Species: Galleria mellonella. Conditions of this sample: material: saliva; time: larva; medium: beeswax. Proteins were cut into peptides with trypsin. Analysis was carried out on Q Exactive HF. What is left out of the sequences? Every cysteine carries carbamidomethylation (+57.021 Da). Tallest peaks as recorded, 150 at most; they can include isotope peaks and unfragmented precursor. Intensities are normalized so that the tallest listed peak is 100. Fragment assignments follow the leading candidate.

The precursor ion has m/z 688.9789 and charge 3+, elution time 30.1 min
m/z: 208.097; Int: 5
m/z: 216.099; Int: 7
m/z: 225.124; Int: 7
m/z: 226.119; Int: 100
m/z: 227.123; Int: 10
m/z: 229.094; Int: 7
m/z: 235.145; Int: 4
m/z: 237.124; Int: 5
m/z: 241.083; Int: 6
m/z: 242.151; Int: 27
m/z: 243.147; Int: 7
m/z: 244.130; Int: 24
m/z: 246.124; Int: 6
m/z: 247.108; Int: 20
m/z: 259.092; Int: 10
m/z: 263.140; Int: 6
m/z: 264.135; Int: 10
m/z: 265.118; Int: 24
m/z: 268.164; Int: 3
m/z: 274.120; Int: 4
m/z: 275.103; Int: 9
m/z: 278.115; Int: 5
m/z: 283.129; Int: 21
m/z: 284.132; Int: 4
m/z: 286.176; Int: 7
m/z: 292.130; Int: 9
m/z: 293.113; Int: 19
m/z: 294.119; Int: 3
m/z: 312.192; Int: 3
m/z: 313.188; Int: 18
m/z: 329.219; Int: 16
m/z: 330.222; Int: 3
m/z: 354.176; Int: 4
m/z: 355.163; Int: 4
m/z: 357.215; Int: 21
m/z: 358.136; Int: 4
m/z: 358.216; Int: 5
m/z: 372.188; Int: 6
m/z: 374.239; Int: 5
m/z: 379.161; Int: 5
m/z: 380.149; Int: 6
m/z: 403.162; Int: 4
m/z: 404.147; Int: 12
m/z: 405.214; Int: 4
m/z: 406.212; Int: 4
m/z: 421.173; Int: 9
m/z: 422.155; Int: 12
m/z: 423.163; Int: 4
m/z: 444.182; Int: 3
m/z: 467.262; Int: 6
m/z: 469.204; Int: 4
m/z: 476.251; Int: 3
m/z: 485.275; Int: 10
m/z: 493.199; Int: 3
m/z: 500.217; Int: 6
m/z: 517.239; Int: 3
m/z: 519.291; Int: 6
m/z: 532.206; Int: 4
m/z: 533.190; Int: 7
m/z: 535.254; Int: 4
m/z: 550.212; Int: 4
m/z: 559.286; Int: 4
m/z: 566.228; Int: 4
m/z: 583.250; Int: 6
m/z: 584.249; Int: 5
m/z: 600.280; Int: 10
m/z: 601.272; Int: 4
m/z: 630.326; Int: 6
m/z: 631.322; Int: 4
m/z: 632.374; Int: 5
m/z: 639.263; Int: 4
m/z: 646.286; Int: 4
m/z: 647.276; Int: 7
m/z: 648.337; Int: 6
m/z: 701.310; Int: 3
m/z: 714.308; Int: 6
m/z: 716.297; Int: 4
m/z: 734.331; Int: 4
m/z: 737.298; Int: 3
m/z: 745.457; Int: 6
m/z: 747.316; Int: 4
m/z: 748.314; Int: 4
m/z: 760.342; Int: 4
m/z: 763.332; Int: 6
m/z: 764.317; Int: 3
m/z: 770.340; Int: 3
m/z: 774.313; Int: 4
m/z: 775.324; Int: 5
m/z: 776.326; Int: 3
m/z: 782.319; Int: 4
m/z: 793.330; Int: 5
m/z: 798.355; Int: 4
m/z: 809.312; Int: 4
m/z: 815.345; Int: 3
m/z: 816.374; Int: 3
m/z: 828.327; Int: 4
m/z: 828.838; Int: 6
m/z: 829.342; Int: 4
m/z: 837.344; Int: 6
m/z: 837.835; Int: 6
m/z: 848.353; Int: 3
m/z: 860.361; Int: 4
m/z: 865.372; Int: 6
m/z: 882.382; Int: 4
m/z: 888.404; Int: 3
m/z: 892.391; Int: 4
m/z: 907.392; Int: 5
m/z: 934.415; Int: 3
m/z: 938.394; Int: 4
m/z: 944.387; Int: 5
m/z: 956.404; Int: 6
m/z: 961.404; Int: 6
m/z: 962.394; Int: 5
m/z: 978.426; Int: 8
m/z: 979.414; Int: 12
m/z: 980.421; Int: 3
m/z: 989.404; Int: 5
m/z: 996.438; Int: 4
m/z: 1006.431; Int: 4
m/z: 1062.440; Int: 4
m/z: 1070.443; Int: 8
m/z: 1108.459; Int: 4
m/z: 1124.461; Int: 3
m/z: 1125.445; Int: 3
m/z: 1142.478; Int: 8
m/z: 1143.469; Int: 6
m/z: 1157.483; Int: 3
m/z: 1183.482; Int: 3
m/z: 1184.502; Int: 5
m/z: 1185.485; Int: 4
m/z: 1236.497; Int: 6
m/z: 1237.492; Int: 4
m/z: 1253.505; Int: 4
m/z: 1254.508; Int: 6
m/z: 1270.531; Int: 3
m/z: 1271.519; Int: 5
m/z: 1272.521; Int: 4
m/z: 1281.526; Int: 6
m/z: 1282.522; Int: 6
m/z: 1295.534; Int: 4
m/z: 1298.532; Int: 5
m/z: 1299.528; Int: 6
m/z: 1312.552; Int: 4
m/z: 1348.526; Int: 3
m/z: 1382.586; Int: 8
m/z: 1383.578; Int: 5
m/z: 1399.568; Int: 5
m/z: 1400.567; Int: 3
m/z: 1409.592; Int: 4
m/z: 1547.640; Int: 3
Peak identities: y2 +TY (283.129) | y8 (996.438) | b3 +ATA (244.130) | b4 +L (357.215) | b5 +Q (485.275) | b6 +Y (648.337) | y2-H2O (265.118) | y3-H2O (379.161) | y3-NH3 (380.149) | y4-H2O (493.199) | y7-NH3 (865.372) | y8-H2O (978.426) | y8-NH3 (979.414) | y9-NH3 (1142.478) | y10-H2O (1270.531) | y10-NH3 (1271.519) | y11-H2O (1399.568) | y12-NH3++ (782.319) | y15-NH3++ (938.394) | b3-H2O (226.119) | b5-H2O (467.262) | b6-H2O (630.326) | b7-NH3 (760.342) | b8-H2O (888.404) | a4 (329.219) | internal-TAL-H2O (268.164) | internal-TAL (286.176) | internal-ALQ (313.188) | internal-NKE-H2O (354.176) | internal-ENN (358.136) | internal-NKE (372.188) | internal-QYE-H2O (403.162) | internal-YEE-H2O (404.147) | internal-LQY (405.214) | internal-YNK (406.212) | internal-QYE (421.173) | internal-YEE (422.155) | internal-NNNT (444.182) | internal-ALQY (476.251) | internal-EYNK (535.254) | internal-QYEE (550.212) | b3-H2O M+1 (227.123) | y2 M+1 (284.132) | a4 M+1 (330.222) | b4 M+1 (358.216) | y8-NH3 M+1 (980.421) | y10-NH3 M+1 (1272.521) | y11-H2O M+1 (1400.567)
Possible peptides:
- ATALQYEEYNKENNNTY (0.90)
Formula: C89H129N23O34 | Mass error: +3.7 ppm | Matched intensity: 45% | Bond coverage: 6 of 16 | Protein match: Juvenile hormone-binding protein-like (LOC113509632, A0A6J1W7P3) | Organism: Galleria mellonella | Measured neutral mass: 2063.915 Da